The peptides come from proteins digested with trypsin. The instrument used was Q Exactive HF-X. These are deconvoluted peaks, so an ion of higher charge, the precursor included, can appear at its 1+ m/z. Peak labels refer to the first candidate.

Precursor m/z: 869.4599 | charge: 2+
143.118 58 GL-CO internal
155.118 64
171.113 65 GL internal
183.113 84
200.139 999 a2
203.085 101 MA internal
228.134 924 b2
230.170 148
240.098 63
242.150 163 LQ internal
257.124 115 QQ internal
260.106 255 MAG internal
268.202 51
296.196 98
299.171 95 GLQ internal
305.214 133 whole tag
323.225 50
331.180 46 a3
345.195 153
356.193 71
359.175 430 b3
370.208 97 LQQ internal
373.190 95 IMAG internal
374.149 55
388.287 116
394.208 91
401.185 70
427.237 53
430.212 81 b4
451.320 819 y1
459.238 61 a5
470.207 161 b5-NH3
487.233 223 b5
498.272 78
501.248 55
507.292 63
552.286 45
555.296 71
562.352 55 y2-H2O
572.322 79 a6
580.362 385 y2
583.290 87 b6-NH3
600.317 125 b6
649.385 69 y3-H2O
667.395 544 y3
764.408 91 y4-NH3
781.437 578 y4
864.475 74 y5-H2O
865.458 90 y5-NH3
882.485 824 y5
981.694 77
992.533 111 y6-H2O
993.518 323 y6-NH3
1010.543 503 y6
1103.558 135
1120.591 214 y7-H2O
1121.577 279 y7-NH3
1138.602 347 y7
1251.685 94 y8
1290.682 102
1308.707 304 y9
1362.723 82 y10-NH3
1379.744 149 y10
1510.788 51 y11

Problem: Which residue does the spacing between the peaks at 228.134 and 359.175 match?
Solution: Difference 131.041, in line with methionine (M) (residue mass 131.040).

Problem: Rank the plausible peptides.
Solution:
1) NIMAGLQQTNSEK[TMTpro] | 99%

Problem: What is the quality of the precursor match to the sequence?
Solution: We calculate m/z 869.4599, so the error is 0.0 ppm.

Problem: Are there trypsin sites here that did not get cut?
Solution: No missed cleavages.

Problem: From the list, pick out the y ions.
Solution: y1, y2, y3, y4, y5, y6, y7, y8, y9, y10 and y11.